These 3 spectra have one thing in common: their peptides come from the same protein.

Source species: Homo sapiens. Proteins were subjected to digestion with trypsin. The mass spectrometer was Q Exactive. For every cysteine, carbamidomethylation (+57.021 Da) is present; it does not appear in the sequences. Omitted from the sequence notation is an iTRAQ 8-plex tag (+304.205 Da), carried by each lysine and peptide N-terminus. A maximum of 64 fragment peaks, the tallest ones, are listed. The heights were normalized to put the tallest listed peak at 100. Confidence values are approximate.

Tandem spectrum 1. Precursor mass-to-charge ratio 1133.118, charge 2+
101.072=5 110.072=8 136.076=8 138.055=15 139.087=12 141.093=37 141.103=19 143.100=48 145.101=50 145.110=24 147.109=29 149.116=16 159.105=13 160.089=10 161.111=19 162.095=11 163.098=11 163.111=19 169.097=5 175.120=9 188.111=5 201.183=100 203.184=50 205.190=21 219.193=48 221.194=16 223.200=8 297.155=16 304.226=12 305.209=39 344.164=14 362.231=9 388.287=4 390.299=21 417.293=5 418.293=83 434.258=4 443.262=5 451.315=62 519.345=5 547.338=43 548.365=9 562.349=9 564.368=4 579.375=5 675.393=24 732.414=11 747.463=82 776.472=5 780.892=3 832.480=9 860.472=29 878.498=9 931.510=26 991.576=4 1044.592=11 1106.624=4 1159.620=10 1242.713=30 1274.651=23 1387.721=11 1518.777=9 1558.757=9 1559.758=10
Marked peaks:
m/z 101.072: imm. Q
m/z 297.155: int. PAQ
m/z 305.209: cleaved tag
m/z 390.299: a1
m/z 418.293: b1
m/z 451.315: y1
m/z 519.345: a2
m/z 547.338: b2
m/z 562.349: y2-NH3
m/z 579.375: y2
m/z 675.393: b3
m/z 732.414: b4
m/z 747.463: y4
m/z 832.480: a5
m/z 860.472: b5
m/z 878.498: y5
m/z 931.510: b6
m/z 991.576: y6
m/z 1044.592: b7
m/z 1159.620: b8
m/z 1274.651: b9
m/z 1387.721: b10
m/z 1518.777: b11
Candidate sequences:
* LEQGQAIDDLMPAQK (prob. 99%)

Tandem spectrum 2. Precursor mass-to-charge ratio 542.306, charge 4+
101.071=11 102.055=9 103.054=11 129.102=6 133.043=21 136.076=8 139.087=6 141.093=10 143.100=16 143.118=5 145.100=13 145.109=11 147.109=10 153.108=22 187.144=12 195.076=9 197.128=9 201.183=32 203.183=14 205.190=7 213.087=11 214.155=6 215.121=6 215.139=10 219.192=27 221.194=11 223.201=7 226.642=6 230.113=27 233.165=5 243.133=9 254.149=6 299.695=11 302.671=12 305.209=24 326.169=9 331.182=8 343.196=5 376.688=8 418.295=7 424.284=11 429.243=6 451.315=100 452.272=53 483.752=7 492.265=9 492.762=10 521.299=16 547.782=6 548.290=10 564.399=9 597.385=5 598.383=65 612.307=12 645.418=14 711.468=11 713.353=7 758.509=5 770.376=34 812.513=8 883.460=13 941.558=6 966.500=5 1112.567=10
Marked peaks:
m/z 101.071: imm. Q
m/z 102.055: imm. E
m/z 133.043: imm. C(cam)
m/z 299.695: y2++
m/z 305.209: cleaved tag
m/z 343.196: int. LTQ
m/z 424.284: a1
m/z 451.315: y1
m/z 598.383: y2
m/z 612.307: b2
m/z 711.468: y3
m/z 713.353: b3
m/z 770.376: b4
m/z 812.513: y4
m/z 883.460: b5
m/z 941.558: y5
m/z 966.500: b6-H2O
m/z 1112.567: b7
Candidate sequences:
* FCTGLTQIETLFK (prob. 99%)

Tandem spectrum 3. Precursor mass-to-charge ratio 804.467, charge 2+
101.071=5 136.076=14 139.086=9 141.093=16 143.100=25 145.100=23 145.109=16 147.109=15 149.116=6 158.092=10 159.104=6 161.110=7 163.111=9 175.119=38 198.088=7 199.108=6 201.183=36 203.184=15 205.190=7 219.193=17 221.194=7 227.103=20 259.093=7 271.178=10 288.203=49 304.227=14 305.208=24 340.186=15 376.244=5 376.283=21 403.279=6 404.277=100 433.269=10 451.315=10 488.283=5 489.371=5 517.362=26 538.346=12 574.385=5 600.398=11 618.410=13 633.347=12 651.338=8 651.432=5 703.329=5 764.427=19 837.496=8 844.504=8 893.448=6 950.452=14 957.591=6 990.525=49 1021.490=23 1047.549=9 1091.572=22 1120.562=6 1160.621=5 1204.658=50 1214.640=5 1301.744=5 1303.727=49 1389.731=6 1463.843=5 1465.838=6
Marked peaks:
m/z 136.076: imm. Y
m/z 158.092: y1-NH3
m/z 175.119: y1
m/z 199.108: int. TP
m/z 227.103: int. PE
m/z 271.178: y2-NH3
m/z 288.203: y2
m/z 340.186: int. PEL
m/z 376.283: a1
m/z 404.277: b1
m/z 488.283: y4
m/z 489.371: a2
m/z 517.362: b2
m/z 600.398: b3-H2O
m/z 618.410: b3
m/z 651.338: y5
m/z 703.329: int. PELYAE
m/z 764.427: y6
m/z 844.504: b5
m/z 957.591: b6
m/z 990.525: y8
m/z 1091.572: y9
m/z 1204.658: y10
Candidate sequences:
* VLTPELYAELR (prob. 99%)

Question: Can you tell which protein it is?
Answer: Creatine kinase B-type (CKB, P12277).

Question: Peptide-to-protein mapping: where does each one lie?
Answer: VLTPELYAELR (33-43), FCTGLTQIETLFK (253-265), LEQGQAIDDLMPAQK (367-381).

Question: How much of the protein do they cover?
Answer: covered=39; length=381 residues; coverage=10%